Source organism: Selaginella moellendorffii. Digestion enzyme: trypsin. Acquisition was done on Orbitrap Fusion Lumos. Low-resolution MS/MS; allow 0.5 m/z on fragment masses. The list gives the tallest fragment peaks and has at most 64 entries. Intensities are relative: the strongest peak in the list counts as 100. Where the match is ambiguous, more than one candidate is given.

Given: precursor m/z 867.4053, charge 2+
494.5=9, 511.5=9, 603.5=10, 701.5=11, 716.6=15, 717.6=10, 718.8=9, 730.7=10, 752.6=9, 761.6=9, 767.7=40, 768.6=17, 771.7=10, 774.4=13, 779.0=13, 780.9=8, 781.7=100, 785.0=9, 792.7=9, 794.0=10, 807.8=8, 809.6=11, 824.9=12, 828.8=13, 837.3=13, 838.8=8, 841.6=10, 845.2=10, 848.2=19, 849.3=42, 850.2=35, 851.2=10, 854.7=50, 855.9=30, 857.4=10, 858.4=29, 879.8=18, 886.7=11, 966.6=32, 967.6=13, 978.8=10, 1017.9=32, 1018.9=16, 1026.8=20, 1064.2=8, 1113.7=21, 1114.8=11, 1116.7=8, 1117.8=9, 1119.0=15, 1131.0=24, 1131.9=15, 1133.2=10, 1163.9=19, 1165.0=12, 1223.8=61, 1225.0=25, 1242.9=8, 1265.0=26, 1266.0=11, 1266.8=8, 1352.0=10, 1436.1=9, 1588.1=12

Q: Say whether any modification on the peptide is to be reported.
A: No.

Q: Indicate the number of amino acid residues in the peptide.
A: Residue count: 16.

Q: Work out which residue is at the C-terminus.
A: K (lysine).

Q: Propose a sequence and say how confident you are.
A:
1. GEAAYESFSNIAEAFK (confidence 99%)

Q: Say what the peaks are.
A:
| m/z | ion |
|---|---|
| 1223.8 | b12-NH3 |
| 1225.0 | b12-NH3 13C |
| 1113.7 | y10 |
| 1026.8 | y9 |
| 879.8 | y8 |
| 1114.8 | y10 13C |
| 603.5 | b6-H2O |
| 1352.0 | b13-H2O |
| 792.7 | y7 |
| 494.5 | y4 |
| 1242.9 | y11 |

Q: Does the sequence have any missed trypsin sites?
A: The peptide contains none.